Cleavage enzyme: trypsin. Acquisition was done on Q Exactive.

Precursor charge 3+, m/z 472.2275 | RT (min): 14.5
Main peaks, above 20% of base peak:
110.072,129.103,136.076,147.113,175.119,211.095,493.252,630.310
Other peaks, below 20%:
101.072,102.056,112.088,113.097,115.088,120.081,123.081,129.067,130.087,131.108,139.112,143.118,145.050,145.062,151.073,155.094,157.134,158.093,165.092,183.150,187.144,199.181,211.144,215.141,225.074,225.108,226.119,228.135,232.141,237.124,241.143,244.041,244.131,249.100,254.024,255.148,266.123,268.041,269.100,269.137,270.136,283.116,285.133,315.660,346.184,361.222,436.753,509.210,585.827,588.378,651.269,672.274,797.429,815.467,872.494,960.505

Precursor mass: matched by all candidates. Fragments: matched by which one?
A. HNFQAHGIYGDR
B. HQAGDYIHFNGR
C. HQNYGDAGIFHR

B, peptide HQAGDYIHFNGR.

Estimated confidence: firm, 99%
Peak labels: y1 175.119 | y2 232.141 | y3 346.184 | y4 493.252 | y5 630.310 | y5(2+) 315.660 | b2 266.123 | b5 509.210 | b6 672.274 | y1-NH3 158.093 | b2-NH3 249.100 | imm. Q 101.072 | imm. H 110.072 | imm. R-NH3 112.088 | imm. F 120.081 | imm. Y 136.076